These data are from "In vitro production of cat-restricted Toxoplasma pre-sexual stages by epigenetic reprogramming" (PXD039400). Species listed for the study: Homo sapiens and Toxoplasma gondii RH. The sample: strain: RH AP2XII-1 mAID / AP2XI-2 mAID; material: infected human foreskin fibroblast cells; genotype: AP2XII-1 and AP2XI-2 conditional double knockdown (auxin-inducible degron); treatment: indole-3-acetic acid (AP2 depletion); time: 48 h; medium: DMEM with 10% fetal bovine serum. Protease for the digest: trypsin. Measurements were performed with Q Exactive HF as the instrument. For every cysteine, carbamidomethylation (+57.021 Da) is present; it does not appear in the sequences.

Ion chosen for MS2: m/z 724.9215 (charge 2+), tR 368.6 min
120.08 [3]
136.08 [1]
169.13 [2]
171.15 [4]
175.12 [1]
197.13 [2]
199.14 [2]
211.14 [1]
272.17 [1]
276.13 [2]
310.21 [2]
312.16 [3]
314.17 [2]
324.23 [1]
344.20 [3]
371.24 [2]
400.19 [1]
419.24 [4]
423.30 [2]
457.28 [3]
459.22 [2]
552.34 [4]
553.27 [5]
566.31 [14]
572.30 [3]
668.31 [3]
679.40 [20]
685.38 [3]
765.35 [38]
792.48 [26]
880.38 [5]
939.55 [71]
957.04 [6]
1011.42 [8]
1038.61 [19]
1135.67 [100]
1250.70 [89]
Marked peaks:
1135.67,y9+
1250.70,y10+
939.55,y7+
792.48,y6+
679.40,y5+
1038.61,y8+
566.31,y4+
419.24,y3+
171.15,a2+
344.20,int PVF
120.08,immonium F
312.16,int VDP
457.28,int PVFL
314.17,b3+
169.13,int PV-CO
197.13,int PV
459.22,int DPVF
199.14,b2+
175.12,y1+
272.17,y2+
Proposed peptides: {"VVDPVFLLFFPR": 0.99}
Modifications: none | Elemental formula: C74H109N15O15 | Calculated mass: 1447.8228 Da | Share of listed intensity explained: 81% | Bond coverage: 10 of 11 | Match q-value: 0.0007 | Protein: Putative transmembrane protein (BN1205_054570, V4ZBY1)